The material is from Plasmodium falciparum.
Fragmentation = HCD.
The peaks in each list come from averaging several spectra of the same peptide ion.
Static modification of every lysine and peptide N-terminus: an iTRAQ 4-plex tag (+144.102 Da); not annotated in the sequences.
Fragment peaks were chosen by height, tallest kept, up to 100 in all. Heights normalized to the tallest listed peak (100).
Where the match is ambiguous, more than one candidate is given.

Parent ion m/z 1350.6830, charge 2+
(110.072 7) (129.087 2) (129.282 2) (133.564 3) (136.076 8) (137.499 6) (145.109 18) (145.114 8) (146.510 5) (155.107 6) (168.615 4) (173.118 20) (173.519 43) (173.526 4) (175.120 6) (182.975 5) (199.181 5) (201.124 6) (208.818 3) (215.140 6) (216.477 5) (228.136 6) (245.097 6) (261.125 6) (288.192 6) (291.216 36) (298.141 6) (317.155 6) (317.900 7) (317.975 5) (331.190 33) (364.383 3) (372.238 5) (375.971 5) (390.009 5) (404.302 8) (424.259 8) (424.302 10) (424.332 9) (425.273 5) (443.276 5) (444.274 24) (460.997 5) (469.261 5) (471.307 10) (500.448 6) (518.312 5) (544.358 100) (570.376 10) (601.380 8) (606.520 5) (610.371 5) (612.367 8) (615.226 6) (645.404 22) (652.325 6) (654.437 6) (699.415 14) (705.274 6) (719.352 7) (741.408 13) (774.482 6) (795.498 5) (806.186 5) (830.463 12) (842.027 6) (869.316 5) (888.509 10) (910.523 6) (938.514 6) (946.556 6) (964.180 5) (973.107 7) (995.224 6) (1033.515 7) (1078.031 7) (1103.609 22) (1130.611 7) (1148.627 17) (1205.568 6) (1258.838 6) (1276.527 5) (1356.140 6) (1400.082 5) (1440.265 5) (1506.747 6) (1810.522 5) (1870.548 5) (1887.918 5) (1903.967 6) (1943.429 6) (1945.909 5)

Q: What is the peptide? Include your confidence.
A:
  WLPAEYEDGFSLPYGWTPGVK | 99%

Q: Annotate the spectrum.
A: 291.216 (y1), 544.358 (y4), 645.404 (y5), 888.509 (y7), 1148.627 (y9), 331.190 (b1), 444.274 (b2), 612.367 (b4), 741.408 (b5), 1033.515 (b7), 1205.568 (b9), 1130.611 (y9-18), 298.141 (int PAE), 705.274 (int PAEYED), 136.076 (Imm-Y), 145.109 (intact tag)

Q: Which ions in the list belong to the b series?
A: b1, b2, b4, b5, b7 and b9.